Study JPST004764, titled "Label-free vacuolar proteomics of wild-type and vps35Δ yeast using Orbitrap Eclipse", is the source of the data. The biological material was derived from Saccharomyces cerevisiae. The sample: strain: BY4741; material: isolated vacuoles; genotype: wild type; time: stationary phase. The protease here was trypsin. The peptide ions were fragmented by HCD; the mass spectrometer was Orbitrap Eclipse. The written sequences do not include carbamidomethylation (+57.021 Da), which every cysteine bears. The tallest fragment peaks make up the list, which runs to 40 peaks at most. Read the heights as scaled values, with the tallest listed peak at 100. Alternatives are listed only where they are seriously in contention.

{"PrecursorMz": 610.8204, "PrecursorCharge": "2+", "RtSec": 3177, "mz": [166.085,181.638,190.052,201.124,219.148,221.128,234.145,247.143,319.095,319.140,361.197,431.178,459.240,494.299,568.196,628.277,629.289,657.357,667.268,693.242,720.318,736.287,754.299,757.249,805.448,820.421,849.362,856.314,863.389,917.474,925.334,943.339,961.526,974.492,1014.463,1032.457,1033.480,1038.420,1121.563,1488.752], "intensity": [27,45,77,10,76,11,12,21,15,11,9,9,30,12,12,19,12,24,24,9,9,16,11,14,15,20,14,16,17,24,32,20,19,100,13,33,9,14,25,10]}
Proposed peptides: {"VFGPYYFISK": 0.99}
Calculated monoisotopic mass: 1219.6277 Da
Error: -1.2 ppm
Matched intensity: 38%
Backbone bonds with an ion: 7 of 9
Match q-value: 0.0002
From protein: 3-keto-steroid reductase ERG27 (ERG27, Q12452)
Location: 154-163
Labelled peaks: a_2 at 219.15 | y_2 at 234.15 | b_2 at 247.14 | y_7++ at 459.24 | y_4 at 494.30 | y_5 at 657.36 | y_6 at 820.42 | y_7 at 917.47 | y_8 at 974.49 | y_9 at 1121.56